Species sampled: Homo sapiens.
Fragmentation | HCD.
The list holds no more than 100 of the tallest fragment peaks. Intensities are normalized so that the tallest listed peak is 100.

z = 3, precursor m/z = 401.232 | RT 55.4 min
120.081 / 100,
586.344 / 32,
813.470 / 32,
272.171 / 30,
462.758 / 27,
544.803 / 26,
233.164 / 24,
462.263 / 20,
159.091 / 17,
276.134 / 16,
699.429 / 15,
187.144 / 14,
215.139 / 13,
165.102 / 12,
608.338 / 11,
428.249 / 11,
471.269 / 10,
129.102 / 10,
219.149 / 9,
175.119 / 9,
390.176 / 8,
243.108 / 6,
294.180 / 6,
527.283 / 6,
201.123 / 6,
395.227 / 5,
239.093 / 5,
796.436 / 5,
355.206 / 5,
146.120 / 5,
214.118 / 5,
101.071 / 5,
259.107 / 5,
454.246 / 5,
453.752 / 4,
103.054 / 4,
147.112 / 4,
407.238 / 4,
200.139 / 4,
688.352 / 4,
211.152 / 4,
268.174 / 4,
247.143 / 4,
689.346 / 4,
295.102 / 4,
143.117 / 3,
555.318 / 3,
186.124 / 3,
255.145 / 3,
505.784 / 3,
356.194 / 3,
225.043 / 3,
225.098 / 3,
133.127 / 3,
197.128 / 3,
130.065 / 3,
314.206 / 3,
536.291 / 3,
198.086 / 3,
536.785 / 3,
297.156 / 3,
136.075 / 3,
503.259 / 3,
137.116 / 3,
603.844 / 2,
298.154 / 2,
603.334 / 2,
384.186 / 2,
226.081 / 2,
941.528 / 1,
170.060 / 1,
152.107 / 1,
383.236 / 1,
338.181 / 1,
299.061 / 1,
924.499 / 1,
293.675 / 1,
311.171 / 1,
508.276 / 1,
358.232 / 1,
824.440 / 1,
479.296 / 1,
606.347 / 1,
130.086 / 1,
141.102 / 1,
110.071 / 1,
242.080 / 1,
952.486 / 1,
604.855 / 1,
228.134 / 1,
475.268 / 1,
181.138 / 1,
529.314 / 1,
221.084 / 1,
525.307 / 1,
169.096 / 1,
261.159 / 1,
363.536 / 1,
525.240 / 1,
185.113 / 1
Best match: LFQNLWKPR [almost certain, 99%]
Modified residues: none; Monoisotopic mass: 1200.6768 Da; Cleavages seen: 7 of 8; Observed mass: 1200.674 Da
Annotated peaks: Q immonium = 101.071, F immonium = 120.081, W immonium = 159.091, y1 = 175.119, int. NL-CO = 200.139, int. NL = 228.134, a2 = 233.164, int. QN = 243.108, y2-NH3 = 255.145, b2 = 261.159, y2 = 272.171, int. FQ = 276.134, y4++ = 293.675, int. QNL = 356.194, y8+++ = 363.536, y3-NH3 = 383.236, int. FQN = 390.176, precursor-H2O+++ = 395.227, y6++ = 407.238, y7-NH3++ = 462.758, y7++ = 471.269, a4 = 475.268, b4 = 503.259, y8-NH3++ = 536.291, y8++ = 544.803, y4 = 586.344, y5 = 699.429, y6 = 813.470, y7-NH3 = 924.499, y7 = 941.528